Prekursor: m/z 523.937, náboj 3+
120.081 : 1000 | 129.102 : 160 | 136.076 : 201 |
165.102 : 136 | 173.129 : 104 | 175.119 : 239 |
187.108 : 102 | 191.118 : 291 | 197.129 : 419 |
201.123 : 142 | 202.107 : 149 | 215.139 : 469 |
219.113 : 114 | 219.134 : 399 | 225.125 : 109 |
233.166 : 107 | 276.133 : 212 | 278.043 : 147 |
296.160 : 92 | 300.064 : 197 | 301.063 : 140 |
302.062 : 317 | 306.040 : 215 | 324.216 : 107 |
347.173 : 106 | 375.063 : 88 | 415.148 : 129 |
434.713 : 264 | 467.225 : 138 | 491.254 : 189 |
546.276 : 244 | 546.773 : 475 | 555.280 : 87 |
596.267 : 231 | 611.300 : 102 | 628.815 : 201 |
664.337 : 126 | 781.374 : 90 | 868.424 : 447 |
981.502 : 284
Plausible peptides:
1) ELAFQISK[Carbamidomethyl]EYER [0.75]
Precursor neutral mass: 1568.789 Da
What each peak is:
  120.081 imm(F)
  546.773 y8-NH3 2+
  215.139 a2
  868.424 y6
  191.118 internal AF-CO
  981.502 y7
  434.713 y6 2+
  546.276 y8-H2O 2+
  175.119 y1
  596.267 y4
  276.133 internal FQ
  628.815 y9 2+
  136.076 imm(Y)
  491.254 y7 2+
  201.123 internal IS
  467.225 y3
  664.337 y10 2+
  219.113 internal AF
  225.125 b2-H2O
  347.173 internal AFQ
  173.129 internal IS-CO
  296.160 b3-H2O
  555.280 y8 2+

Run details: The sample comes from Homo sapiens. The digest was prepared with trypsin. Note that the data were acquired on Q Exactive with HCD fragmentation.